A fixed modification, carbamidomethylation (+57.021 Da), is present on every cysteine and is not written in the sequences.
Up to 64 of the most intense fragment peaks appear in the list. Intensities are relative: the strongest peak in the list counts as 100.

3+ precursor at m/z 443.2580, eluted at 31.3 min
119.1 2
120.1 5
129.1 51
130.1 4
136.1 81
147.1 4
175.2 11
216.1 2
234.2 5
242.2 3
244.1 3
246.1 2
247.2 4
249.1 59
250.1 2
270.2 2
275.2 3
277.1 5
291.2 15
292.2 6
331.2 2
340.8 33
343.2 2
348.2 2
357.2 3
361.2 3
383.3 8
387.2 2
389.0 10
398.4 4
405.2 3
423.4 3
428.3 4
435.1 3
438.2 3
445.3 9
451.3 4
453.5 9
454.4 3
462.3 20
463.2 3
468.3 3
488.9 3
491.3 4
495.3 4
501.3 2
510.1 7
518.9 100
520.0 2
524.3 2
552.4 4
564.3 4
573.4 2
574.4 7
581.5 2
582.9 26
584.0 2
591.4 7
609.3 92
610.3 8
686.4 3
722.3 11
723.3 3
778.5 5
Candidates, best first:
  YKIQDVIHRR	0.99
Mods: none; Chemical formula: C59H98N20O15; Calculated mass: 1326.7521 Da; Explained intensity: 47%; Backbone bonds with an ion: 9 of 9; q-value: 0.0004; Protein: Ribonuclease E (rne, A0ABU5LQ99); Observed mass: 1326.752 Da
Peak annotations: 518.9 = y8^2, 136.1 = imm. Y, 340.8 = y5^2, 582.9 = y9^2, 462.3 = y7^2, 291.2 = y4^2, 175.2 = y1, 389.0 = y9^3 or y6-18^2, 453.5 = y7-18^2, 383.3 = y9-18^3 or y9-17^3, 398.4 = y6^2, 405.2 = b3, 468.3 = y3, 331.2 = y2, 581.5 = y4

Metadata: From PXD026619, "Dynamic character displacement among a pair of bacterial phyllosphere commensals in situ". Organisms in this study: Rhizobium sp. Leaf68 and Sphingomonas sp. Leaf257. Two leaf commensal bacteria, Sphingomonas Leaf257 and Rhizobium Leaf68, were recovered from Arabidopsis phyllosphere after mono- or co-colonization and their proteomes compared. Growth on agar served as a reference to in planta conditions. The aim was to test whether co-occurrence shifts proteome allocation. The digest was prepared with trypsin. The peptide ions were fragmented by HCD; the mass spectrometer was Orbitrap Fusion. MS2 resolution: low (0.5 m/z tolerance).